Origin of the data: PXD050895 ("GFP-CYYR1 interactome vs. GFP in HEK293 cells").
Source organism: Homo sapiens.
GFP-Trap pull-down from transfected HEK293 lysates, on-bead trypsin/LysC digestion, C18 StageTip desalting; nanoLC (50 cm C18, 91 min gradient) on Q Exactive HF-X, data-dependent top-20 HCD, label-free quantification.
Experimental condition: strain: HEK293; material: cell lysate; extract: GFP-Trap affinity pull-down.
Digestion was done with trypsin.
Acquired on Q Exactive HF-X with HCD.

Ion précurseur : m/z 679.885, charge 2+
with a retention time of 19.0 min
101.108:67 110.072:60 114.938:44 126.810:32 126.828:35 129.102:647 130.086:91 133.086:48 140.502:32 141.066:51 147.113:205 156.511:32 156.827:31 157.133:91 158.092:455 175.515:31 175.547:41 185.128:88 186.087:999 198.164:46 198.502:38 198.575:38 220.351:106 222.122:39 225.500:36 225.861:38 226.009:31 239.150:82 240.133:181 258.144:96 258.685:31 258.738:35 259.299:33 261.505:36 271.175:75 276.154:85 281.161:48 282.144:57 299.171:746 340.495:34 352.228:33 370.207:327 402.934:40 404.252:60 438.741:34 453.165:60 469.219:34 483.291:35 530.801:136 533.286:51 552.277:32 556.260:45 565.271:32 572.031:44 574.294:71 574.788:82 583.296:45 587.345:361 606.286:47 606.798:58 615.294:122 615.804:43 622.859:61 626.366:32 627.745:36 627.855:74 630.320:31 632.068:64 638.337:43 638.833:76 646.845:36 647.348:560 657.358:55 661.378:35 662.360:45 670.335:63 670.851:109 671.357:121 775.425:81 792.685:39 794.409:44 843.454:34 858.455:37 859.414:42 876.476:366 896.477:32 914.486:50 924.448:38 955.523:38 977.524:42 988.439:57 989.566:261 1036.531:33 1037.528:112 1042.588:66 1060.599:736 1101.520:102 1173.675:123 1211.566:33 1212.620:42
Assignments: imm K (101.108) | y1-H2O+ (129.102) | y1-NH3+ (130.086) | y1+ (147.113) | internal AI-CO (157.133) | a2+ (158.092) | internal AI (185.128) | b2+ (186.087) | y2-H2O+ (258.144) | a3+ (271.175) | y2+ (276.154) | b3-H2O+ (281.161) | b3-NH3+ (282.144) | b3+ (299.171) | b4+ (370.207) | y3+ (404.252) | y7++ (438.741) | b5+ (483.291) | y9++ (530.801) | y4+ (533.286) | y10++ (587.345) | y11++ (622.859) | y5+ (661.378) | y6+ (775.425) | y7-H2O+ (858.455) | y7+ (876.476) | b9+ (955.523) | y8+ (989.566) | y9-H2O+ (1042.588) | y9+ (1060.599) | y10+ (1173.675)
Hits: {"NAIAITNKEKEK": 0.99}
Mods: none | Theoretical neutral mass: 1357.7565 Da | Intensity explained: 62% | Bonds covered: 11 of 11 | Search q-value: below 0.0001 | Precursor neutral mass: 1357.755 Da | Residues whose order the peaks leave open: none